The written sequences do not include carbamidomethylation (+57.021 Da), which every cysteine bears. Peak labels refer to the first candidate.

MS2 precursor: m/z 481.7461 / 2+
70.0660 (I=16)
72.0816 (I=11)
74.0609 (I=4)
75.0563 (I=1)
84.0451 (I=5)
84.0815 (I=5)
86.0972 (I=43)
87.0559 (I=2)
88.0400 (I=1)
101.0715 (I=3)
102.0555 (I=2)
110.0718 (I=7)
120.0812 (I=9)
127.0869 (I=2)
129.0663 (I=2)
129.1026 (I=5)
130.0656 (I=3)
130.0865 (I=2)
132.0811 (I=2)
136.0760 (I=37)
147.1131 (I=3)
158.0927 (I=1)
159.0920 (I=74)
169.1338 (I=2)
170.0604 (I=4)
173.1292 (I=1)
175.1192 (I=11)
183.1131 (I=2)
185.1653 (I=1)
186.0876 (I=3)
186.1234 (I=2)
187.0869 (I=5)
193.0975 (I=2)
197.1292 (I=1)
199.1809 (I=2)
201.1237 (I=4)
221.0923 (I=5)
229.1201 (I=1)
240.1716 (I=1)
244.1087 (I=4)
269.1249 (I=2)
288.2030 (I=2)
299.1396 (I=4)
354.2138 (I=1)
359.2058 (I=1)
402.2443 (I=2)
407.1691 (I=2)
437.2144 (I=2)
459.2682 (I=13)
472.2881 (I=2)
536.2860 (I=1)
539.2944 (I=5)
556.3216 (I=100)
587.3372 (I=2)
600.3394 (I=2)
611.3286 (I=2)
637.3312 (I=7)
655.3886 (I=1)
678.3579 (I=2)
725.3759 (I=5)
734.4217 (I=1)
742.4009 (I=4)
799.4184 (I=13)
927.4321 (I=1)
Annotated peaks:
175.1192  y1
288.2030  y2
402.2443  y3
459.2682  y4
556.3216  y5
742.4009  y6
799.4184  y7
221.0923  b2
407.1691  b3
158.0927  y1-NH3
539.2944  y5-NH3
725.3759  y6-NH3
193.0975  a2
244.1087  internal GW
269.1249  internal PGN
70.0660  immonium P
86.0972  immonium L/I
87.0559  immonium N
136.0760  immonium Y
159.0920  immonium W
Match: YGWPGNIR
Confidence in the match: 99%
Modified residues: none
Elemental formula: C45H63N13O11
Calculated monoisotopic mass: 961.4770 Da
Mass error: +0.7 ppm
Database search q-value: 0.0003
Measured neutral mass: 961.478 Da

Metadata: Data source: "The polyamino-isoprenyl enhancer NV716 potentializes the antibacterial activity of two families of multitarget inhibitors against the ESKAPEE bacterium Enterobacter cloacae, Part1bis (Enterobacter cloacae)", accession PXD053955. Organism(s): Enterobacter cloacae. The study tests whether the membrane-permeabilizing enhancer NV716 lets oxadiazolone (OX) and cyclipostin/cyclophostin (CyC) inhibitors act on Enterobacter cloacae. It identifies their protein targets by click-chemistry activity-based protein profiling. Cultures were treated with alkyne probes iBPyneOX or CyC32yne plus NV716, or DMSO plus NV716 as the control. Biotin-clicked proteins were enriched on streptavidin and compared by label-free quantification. Recorded for this sample: strain: ATCC 23355; material: cell lysate; extract: streptavidin enrichment of click-labelled proteins. Cleavage enzyme: trypsin. Data were collected on Q Exactive Plus. Fragment m/z values are singly charged equivalents where a charge could be assigned, and as recorded otherwise.